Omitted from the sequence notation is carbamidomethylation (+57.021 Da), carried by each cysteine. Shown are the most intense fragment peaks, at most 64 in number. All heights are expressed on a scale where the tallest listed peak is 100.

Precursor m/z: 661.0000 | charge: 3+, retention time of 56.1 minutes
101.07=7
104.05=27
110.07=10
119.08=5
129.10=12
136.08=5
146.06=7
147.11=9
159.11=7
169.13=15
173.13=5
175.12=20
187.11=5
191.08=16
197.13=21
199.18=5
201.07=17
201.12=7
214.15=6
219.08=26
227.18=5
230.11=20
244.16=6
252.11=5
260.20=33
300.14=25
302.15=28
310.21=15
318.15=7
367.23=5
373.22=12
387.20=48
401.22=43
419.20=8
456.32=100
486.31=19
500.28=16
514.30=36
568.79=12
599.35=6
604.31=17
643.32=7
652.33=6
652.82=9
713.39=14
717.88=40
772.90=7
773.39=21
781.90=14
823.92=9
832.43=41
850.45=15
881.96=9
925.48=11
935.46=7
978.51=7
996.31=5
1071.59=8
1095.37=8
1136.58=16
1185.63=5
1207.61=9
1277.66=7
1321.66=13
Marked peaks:
175.12 y1 +R
387.20 y3 +PD
500.28 y4 +I
599.35 y5 +V
713.39 y6 +N
850.45 y7 +H
978.51 y8 +Q
1136.58 y10 +GT
568.79 y10(2+)
1207.61 y11 +A
604.31 y11(2+)
1321.66 y12 +N
717.88 y13(2+) +I
781.90 y14(2+) +Q
832.43 y15(2+) +T
881.96 y16(2+) +V
925.48 y17(2+) +S
219.08 b2 +MS
318.15 b3 +V
419.20 b4 +T
652.33 y12-18(2+)
652.82 y12-17(2+)
772.90 y14-18(2+)
773.39 y14-17(2+)
823.92 y15-17(2+)
201.07 b2-18
300.14 b3-18
643.32 b6-17
191.08 a2
159.11 SV-28 internal
173.13 VT-28 internal
187.11 SV internal
201.12 VT internal
230.11 TQ internal
252.11 HN internal
310.21 VIP internal
101.07 imm Q
104.05 imm M
110.07 imm H
Possible sequences:
1. MSVTQINAGTQHNVIPDR (high)

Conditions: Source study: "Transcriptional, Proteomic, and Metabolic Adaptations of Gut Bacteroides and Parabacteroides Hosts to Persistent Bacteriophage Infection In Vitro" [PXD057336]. For digestion, trypsin was used. Mass spectrometer: Orbitrap Exploris 480. Fragmentation method: HCD.